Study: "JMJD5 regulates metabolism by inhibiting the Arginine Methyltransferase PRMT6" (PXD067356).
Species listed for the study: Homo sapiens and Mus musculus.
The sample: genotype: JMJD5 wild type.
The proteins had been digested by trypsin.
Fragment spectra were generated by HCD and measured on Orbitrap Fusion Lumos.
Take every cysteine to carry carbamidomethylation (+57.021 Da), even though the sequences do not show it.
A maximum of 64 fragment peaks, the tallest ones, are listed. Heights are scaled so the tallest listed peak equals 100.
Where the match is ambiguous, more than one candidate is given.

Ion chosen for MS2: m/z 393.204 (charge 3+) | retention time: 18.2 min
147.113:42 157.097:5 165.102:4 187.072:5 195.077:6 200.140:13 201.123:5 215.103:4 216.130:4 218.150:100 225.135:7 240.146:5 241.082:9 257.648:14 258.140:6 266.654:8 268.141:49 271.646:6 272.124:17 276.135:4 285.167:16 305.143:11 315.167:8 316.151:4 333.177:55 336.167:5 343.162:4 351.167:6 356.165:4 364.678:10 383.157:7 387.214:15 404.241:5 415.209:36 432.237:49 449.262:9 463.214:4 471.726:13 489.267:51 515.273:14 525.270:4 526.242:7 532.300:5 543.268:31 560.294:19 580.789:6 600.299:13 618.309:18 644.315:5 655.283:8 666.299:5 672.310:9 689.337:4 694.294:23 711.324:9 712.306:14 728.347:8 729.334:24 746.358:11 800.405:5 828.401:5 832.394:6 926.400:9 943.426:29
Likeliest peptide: QRFQEGVDAK
Chance of being right: 99%
Alternatives: none
PTMs: none; Elemental formula: C50H80N16O17; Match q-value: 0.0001; Species: Homo sapiens; Observed mass: 1176.590 Da
What each peak is:
147.11: y1
157.10: int GV
187.07: int EG
200.14: y2-H2O
201.12: y2-NH3
215.10: int VD
218.15: y2
268.14: b2-NH3
271.65: b4-H2O^2
272.12: int GVD
276.14: int FQ
285.17: b2
315.17: y3-H2O
316.15: y3-NH3
333.18: y3
336.17: b5-H2O^2
343.16: int GVDA
364.68: b6-H2O^2
404.24: a3
415.21: b3-NH3
432.24: b3
471.73: b8-H2O^2
489.27: y5
525.27: y9^2
532.30: a4
543.27: b4-NH3
560.29: b4
600.30: y6-H2O
618.31: y6
672.31: b5-NH3
689.34: b5
728.35: b6-H2O
729.33: b6-NH3
746.36: b6
828.40: b7-NH3
943.43: b8-NH3